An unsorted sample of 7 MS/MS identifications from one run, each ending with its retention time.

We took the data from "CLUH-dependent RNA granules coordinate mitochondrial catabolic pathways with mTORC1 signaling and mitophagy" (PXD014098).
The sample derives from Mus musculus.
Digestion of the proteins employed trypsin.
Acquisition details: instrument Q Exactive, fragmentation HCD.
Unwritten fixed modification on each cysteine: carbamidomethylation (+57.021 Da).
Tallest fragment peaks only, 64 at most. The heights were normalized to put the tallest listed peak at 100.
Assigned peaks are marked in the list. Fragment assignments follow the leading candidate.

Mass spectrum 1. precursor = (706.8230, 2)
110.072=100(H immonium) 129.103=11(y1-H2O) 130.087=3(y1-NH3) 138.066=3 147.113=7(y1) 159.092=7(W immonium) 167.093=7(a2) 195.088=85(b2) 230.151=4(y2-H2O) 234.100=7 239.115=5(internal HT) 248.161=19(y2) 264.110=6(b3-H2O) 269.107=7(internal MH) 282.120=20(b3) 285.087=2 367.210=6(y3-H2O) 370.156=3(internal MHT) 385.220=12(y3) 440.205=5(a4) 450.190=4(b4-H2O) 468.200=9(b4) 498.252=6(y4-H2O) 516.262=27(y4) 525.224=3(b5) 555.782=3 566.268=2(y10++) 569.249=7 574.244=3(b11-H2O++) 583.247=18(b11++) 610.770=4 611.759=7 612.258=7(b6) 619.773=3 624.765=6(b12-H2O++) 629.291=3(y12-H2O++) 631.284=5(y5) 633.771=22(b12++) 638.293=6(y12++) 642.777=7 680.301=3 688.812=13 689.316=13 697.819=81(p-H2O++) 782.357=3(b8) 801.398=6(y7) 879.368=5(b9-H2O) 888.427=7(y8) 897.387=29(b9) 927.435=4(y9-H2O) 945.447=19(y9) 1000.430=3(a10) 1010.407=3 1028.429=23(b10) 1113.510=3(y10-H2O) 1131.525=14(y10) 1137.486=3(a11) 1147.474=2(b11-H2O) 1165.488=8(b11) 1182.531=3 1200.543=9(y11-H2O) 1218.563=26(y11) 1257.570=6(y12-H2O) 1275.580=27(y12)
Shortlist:
1) HGSWGSGLDMHTK, near certain
RT (min): 54.6

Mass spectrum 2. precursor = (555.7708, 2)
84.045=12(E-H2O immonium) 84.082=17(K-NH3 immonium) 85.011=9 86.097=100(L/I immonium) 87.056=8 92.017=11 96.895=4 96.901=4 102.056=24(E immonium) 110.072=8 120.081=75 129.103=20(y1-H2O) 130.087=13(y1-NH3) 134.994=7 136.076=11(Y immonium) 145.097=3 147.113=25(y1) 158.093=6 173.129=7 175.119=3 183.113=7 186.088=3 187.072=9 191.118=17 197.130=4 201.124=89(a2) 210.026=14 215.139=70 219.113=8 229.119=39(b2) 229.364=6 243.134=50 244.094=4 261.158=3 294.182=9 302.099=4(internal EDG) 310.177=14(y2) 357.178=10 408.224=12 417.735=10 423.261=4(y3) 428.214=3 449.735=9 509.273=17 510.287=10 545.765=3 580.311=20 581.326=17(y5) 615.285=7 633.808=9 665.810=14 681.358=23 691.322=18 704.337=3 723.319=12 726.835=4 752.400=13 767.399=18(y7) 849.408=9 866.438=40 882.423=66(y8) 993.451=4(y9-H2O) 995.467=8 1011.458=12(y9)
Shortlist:
1) VEDGQ[Deamidated]ASLYK, near certain
RT (min): 47.6

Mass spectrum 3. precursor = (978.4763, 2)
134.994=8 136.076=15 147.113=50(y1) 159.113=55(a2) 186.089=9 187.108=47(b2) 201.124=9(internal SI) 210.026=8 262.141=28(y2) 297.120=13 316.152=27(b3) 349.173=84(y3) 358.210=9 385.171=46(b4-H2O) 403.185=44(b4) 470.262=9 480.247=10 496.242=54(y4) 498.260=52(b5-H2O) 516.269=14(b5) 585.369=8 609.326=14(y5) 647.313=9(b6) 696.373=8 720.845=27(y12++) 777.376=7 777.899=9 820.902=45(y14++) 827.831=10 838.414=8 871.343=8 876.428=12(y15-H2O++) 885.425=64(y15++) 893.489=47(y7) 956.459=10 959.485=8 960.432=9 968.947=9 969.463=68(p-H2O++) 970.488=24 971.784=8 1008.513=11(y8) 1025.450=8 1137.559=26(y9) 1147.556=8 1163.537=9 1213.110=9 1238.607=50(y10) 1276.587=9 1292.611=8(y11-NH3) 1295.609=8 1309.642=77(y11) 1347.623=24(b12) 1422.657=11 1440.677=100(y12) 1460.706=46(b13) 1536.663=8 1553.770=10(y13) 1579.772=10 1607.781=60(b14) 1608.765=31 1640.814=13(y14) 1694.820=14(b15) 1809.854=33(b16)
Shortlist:
1) SVESIMATEDRQLFSDK, near certain
RT (min): 136.5

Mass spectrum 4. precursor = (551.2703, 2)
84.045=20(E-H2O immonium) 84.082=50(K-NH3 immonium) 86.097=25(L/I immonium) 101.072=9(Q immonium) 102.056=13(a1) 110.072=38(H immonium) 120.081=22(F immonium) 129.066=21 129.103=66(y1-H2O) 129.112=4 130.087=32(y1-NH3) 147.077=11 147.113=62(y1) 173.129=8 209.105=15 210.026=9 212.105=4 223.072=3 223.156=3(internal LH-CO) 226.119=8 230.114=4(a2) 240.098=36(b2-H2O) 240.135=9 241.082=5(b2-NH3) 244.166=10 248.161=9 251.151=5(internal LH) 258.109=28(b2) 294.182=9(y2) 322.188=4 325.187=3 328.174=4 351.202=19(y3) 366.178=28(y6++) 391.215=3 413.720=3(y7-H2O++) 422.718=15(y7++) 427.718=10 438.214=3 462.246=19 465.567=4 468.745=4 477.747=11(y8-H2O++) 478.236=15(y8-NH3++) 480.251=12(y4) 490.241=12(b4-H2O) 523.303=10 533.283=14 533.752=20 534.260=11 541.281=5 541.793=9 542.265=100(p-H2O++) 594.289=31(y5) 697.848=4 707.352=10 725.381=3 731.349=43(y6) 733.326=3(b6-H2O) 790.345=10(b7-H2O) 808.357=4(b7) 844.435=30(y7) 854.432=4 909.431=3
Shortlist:
1) EQLHNEGFK, near certain
RT (min): 27.1

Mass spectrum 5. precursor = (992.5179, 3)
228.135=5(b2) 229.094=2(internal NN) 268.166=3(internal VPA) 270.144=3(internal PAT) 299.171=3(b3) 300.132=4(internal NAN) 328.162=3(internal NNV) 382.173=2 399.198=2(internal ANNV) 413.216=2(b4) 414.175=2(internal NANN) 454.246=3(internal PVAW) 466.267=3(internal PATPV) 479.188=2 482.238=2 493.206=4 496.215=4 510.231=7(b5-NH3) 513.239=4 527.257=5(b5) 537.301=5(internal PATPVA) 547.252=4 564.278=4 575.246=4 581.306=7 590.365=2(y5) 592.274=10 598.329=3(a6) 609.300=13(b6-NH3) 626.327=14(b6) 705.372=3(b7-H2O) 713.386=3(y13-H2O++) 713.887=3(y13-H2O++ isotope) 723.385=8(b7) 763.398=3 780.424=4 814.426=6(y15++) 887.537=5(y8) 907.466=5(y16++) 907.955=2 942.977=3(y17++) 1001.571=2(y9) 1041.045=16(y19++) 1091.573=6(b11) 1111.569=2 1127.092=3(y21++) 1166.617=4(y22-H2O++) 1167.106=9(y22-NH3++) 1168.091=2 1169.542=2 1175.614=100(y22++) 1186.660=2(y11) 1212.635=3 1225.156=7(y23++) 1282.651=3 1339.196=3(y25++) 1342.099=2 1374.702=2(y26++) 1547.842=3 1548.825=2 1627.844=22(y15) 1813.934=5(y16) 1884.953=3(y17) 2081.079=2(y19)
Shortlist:
1) LNANNVPATPVAWPSQEGQNPSLSSIRK, near certain
RT (min): 130.2

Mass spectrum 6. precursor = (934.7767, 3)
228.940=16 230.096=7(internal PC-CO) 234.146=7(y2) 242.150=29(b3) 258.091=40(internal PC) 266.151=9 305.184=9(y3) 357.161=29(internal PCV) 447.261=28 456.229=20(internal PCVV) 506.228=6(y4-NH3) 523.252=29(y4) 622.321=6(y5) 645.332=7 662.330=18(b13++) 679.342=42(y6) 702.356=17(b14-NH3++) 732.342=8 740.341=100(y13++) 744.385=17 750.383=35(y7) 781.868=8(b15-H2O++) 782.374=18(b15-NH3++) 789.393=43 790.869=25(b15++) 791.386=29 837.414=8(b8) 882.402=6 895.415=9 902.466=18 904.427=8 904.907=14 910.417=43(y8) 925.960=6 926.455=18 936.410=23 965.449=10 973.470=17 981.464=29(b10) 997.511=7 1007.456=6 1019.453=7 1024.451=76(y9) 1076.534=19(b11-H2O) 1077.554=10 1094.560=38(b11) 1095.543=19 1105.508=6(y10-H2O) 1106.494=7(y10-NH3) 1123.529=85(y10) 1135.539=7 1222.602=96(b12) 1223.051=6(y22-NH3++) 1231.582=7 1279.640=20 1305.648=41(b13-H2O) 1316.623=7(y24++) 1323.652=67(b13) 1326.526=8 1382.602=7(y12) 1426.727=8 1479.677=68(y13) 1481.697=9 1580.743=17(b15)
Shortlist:
1) VAAVETEHGSIQTPCVVNCAGVW[Dioxidation]ASK, very likely
RT (min): 118.6

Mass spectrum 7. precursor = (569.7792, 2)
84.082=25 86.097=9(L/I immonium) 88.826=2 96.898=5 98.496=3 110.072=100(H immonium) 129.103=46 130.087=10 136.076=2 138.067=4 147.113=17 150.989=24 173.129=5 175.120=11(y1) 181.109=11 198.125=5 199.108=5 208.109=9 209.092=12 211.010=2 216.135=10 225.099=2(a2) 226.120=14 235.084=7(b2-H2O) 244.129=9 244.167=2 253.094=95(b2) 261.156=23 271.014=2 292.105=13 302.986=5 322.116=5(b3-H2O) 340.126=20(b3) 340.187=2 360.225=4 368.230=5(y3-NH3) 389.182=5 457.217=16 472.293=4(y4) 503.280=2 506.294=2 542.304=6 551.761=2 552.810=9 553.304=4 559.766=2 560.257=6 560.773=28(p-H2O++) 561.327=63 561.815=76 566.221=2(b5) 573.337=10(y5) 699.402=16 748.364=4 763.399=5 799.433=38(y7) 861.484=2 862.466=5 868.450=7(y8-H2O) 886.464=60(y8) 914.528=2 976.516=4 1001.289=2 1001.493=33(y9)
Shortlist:
1) HDSPETSPIR, near certain
RT (min): 27.2